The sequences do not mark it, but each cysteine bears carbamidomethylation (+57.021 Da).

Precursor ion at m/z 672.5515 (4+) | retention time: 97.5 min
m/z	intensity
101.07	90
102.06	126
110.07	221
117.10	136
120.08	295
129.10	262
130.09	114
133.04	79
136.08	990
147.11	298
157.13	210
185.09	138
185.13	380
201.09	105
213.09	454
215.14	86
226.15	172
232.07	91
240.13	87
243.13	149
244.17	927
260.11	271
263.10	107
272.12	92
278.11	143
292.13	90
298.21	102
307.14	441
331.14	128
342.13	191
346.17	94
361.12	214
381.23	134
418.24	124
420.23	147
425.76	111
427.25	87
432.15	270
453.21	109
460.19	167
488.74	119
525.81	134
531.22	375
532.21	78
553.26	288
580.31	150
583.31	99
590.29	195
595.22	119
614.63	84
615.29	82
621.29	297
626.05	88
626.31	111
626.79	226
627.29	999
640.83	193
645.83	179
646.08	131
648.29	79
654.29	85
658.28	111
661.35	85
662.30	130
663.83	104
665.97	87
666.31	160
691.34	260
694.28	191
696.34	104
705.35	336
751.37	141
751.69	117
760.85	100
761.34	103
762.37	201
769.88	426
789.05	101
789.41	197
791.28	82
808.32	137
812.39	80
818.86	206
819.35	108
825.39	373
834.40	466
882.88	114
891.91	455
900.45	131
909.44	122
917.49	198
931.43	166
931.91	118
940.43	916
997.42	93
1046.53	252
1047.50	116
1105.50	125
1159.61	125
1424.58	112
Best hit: VCAEAYNPDEEEDDAESRIIHPK [0.99]
Elemental formula: C112H171N31O44S
Theoretical neutral mass: 2686.1817 Da
Explained intensity: 55%
Backbone bonds with an ion: 16 of 22
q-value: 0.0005
Protein match: cAMP-dependent protein kinase type II-beta regulatory subunit (PRKAR2B, P31323)
Position in protein: 115-137
Neutral mass: 2686.177 Da
Specificity: one end was not made by the enzyme
Stretches of unproven order: V1-C2, A15-E16, S17-I20
Peak annotations: 102.06 (imm(E)), 110.07 (imm(H)), 129.10 (y1-H2O), 130.09 (y1-NH3), 133.04 (imm(C(cam))), 136.08 (imm(Y)), 147.11 (y1), 185.09 (PD-CO internal), 201.09 (AE internal), 213.09 (PD internal), 226.15 (y2-H2O), 232.07 (CA internal), 244.17 (y2), 260.11 (b2), 272.12 (AEA internal), 278.11 (YN internal), 331.14 (b3), 342.13 (PDE internal), 361.12 (CAE internal), 381.23 (y3), 425.76 (y7^2+), 432.15 (CAEA internal), 460.19 (b4), 525.81 (y9^2+), 531.22 (b5), 627.29 (y16^3+), 640.83 (y11^2+), 694.28 (b6), 705.35 (y12^2+), 769.88 (y13^2+), 808.32 (b7), 825.39 (y14-H2O^2+), 834.40 (y14^2+), 891.91 (y15^2+), 931.43 (y16-H2O^2+), 940.43 (y16^2+), 1105.50 (y19-H2O^2+)

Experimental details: Sample species: Homo sapiens. Sample conditions: material: brain; extract: sarkosyl-insoluble fraction; method: label-free LC-MS/MS, Q Exactive Plus. Proteins were digested with trypsin. Fragmentation: HCD.